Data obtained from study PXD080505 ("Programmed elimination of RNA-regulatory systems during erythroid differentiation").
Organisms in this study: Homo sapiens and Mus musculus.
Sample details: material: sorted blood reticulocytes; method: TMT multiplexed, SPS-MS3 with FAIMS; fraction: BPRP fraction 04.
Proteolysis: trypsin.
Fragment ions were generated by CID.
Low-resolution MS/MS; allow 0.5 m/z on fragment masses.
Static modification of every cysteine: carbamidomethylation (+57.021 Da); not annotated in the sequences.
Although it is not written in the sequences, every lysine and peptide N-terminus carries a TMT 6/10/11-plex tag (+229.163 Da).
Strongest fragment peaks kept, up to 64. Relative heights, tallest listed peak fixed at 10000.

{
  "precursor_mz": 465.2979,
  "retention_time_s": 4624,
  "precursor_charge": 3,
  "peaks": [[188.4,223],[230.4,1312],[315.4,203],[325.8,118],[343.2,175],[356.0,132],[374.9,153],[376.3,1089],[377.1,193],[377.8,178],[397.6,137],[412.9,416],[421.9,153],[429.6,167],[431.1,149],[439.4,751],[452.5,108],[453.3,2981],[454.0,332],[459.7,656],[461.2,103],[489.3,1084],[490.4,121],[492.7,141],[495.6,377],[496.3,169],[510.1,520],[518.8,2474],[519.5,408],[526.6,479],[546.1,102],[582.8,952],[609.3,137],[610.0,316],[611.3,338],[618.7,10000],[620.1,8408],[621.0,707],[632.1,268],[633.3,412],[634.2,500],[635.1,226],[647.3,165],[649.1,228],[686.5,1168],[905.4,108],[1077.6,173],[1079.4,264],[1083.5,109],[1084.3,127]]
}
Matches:
#1 LINAIELK with a sodium ion in place of a proton (+21.982 Da); the site is not settled: 40%
Measured neutral mass: 1392.872 Da
Explained peaks: 315.4 a1, 376.3 y1, 377.1 y1 iso1, 412.9 y5^2, 453.3 b6^2, 489.3 y2, 490.4 y2 iso1, 510.1 b7^2, 526.6 y7^2